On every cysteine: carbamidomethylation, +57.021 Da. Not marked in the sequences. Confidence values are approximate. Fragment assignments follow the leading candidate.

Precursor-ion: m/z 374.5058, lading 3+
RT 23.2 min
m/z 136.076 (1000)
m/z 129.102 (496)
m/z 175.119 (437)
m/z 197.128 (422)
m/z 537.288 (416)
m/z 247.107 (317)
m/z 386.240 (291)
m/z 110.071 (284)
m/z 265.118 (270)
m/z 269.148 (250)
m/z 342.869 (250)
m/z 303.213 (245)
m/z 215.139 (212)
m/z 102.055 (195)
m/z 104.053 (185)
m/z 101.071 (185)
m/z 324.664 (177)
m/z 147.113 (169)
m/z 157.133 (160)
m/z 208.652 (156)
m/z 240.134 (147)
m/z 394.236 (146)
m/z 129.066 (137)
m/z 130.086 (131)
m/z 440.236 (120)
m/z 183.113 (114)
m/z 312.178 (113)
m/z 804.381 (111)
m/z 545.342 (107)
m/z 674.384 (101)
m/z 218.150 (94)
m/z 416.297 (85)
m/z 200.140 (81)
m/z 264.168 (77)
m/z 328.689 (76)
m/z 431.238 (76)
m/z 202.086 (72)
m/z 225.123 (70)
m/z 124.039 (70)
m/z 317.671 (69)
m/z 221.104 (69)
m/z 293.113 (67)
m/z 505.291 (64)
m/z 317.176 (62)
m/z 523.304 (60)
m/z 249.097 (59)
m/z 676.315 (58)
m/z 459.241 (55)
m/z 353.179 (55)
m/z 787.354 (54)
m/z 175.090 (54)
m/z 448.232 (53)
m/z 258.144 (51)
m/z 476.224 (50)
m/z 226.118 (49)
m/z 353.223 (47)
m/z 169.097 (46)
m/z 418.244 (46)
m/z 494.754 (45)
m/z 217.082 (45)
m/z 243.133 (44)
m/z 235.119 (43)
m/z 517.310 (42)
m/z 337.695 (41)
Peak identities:
* 175.119 = y1
* 312.178 = y2
* 440.236 = y3
* 537.288 = y4
* 269.148 = y4++
* 293.113 = b2
* 324.664 = y5-H2O++
* 102.055 = a1
* 265.118 = a2
* 101.071 = Imm-Q
* 110.071 = Imm-H
* 136.076 = Imm-Y
ID: EYYEPQHR, 99%
Modifications: none; Elemental formula: C50H68N14O16; Monoisotopic mass: 1120.4938 Da; Explained intensity: 37%; Cleavages seen: 5 of 7; From protein: Tumor necrosis factor receptor superfamily member 3 (LTBR, P36941); Location: 49-56; Taxon: Homo sapiens; Neutral mass: 1120.496 Da; Order not shown by the fragments: E1-Y2, Y3-E4

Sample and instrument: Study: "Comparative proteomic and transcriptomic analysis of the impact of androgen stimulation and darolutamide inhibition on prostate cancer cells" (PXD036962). Sample origin: Homo sapiens. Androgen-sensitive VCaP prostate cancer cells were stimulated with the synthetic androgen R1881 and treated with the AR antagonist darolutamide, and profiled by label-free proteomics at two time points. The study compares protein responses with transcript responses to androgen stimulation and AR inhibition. Experimental condition: strain: VCaP; material: prostate cancer cell line. Cleavage enzyme: trypsin. Note that the data were acquired on Q Exactive Plus with HCD fragmentation.